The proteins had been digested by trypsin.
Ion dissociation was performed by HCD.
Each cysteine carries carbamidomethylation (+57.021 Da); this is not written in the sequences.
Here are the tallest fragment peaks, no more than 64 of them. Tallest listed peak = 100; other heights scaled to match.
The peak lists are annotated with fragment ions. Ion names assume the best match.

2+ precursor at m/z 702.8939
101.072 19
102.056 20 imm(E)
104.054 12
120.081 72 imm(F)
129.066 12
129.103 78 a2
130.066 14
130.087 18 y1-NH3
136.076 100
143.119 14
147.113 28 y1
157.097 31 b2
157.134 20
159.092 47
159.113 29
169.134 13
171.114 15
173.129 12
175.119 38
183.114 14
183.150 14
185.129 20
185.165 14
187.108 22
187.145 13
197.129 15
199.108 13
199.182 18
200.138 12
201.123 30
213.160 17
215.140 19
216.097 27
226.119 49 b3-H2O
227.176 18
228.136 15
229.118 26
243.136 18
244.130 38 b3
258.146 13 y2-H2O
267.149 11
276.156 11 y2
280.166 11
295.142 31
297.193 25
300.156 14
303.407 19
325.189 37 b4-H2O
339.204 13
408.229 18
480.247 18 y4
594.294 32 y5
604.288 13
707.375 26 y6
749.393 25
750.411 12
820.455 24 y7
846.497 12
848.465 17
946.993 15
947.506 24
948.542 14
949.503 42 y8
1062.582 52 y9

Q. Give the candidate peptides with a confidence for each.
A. {"GVSVLELINGFEK": 0.99}